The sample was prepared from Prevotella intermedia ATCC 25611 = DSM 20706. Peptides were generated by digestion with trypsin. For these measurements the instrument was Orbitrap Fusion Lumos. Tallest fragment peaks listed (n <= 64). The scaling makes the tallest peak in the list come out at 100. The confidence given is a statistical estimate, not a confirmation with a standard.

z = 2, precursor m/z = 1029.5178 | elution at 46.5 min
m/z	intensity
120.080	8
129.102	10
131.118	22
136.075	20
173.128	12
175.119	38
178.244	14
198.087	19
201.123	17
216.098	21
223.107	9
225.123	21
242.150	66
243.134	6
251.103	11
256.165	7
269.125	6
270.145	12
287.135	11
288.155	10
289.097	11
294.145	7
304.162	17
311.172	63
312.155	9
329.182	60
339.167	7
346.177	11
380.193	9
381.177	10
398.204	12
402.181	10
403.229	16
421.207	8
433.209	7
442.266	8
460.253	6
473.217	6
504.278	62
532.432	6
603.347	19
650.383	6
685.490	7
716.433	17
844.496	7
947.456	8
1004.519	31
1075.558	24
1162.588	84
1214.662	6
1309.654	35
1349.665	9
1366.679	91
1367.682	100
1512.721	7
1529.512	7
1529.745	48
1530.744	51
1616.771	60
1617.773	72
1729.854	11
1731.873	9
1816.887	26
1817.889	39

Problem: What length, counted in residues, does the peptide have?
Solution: Its length is 18 residues.

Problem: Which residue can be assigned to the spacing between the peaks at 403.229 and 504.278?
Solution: Subtraction gives 101.049, which matches the residue mass of threonine (T) (101.048).

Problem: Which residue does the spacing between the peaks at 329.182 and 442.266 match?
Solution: The spacing of 113.084 matches leucine or isoleucine (L/I), whose residue mass is 113.084.

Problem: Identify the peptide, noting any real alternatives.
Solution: IQSLSYGFSAC[Carbamidomethyl]QLVTVER - almost certain

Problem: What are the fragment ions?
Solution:
ion	m/z
y1	175.12
y2	304.16
y3	403.23
y4	504.28
y5	603.35
y6	716.43
y7	844.50
y8	1004.52
y9	1075.56
y10	1162.59
y11	1309.65
y12	1366.68
y13	1529.75
y14	1616.77
y15	1729.85
y16	1816.89
b2	242.15
b3	329.18
b4	442.27
y2-NH3	287.14
y13-NH3	1512.72
b2-NH3	225.12
b3-H2O	311.17
b3-NH3	312.16
SL-CO internal	173.13
QS-H2O internal	198.09
SL internal	201.12
QS internal	216.10
SY-CO internal	223.11
SY internal	251.10
SLS-H2O internal	270.15
SLS internal	288.16
C[Carbamidomethyl]Q internal	289.10
C[Carbamidomethyl]QL internal	402.18
LSYG internal	421.21
AC[Carbamidomethyl]QL internal	473.22
immonium F	120.08
immonium Y	136.08
y12 isotope	1367.68
y13 isotope	1530.74
y14 isotope	1617.77
y16 isotope	1817.89

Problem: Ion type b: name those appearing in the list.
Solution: b2, b3 and b4.

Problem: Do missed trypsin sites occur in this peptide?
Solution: No missed cleavages.

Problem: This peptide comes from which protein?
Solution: Histidine ammonia-lyase (PI172_0872, A0AAD1F6V6), residues 105 to 122 (shared; other genes: 1).

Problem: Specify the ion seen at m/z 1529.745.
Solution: Identity of m/z 1529.745: y13 - the last 13 residues (YGFSACQLVTVER), charge 1+.